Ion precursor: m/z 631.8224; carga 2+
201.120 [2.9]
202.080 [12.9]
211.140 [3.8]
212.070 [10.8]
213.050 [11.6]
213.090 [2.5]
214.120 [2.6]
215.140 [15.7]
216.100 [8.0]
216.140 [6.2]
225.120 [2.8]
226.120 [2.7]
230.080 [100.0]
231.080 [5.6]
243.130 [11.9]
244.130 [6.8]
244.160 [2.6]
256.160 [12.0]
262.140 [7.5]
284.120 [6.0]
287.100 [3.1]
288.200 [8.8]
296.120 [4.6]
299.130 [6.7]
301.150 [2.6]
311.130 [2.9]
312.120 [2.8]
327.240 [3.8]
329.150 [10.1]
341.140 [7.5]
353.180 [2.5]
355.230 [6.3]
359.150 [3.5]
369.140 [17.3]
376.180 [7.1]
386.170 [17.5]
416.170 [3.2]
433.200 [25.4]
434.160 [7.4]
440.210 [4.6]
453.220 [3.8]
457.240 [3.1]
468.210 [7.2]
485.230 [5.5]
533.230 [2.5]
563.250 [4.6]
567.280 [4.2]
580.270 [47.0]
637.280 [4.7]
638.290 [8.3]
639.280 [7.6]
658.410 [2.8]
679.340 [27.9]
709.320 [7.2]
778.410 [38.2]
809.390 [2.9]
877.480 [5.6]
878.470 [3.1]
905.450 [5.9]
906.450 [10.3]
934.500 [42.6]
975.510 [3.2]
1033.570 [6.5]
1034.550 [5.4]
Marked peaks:
262.140,y2
376.180,y3
433.200,y4
580.270,y5
679.340,y6
778.410,y7
877.480,y8
934.500,y9
1033.570,y10
230.080,b2
329.150,b3
386.170,b4
485.230,b5
244.130,y2-H2O
359.150,y3-NH3
416.170,y4-NH3
563.250,y5-NH3
212.070,b2-H2O
213.050,b2-NH3
311.130,b3-H2O
312.120,b3-NH3
369.140,b4-NH3
468.210,b5-NH3
567.280,b6-NH3
202.080,a2
301.150,a3
457.240,a5
214.120,int NV
287.100,int GND
Peptide matches:
- DNVGVVVFGNDK (firm, 99%)
Modifications: none
Mass error: -0.0 ppm
Share of listed intensity explained: 68%
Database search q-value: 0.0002
Peptide ends: one end was not made by the enzyme
Residues the ladder does not order: D1-N2, D11-K12

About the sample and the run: The sample under study is from Rattus norvegicus. Digest: trypsin. Measured on Q Exactive HF-X.